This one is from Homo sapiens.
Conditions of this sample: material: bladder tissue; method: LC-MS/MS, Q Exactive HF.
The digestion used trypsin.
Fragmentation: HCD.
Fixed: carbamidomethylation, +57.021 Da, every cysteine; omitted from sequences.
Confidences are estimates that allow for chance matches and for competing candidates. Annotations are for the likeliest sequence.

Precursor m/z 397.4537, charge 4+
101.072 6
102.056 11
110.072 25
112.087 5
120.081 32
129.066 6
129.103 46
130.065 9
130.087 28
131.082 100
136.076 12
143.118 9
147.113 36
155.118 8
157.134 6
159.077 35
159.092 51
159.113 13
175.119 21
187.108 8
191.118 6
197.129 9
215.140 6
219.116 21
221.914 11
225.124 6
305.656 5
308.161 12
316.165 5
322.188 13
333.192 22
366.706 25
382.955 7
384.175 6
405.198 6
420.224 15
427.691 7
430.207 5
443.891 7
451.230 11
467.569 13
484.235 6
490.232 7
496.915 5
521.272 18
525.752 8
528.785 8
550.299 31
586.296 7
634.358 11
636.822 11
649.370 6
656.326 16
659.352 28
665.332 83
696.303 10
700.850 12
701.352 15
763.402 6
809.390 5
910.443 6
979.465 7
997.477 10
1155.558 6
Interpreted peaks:
- y11++, 665.33
- imm W, 159.09
- y1-H2O+, 129.10
- y1+, 147.11
- y1-NH3+, 130.09
- imm H, 110.07
- y2+, 333.19
- y4+, 521.27
- y11-H2O++, 656.33
- y12++ M+1, 701.35
- y3+, 420.22
- a2+, 159.11
- y12+++, 467.57
- y12++, 700.85
- y5+, 634.36
- y10++, 636.82
- imm E, 102.06
- b2+, 187.11
- y8++, 528.79
- y9++, 586.30
- y11+++, 443.89
- y6+, 763.40
- int. GTDR, 430.21
- imm R-NH3, 112.09
- y2-NH3+, 316.17
Best candidate: VSAGTDRHELTSWK
Posterior probability: 0.99
Modifications: none
Molecular formula: C68H107N21O23
Intensity explained: 48%
Cleavages seen: 11 of 13
Organism: Homo sapiens
Residues the ladder does not order: V1-S2, R7-H8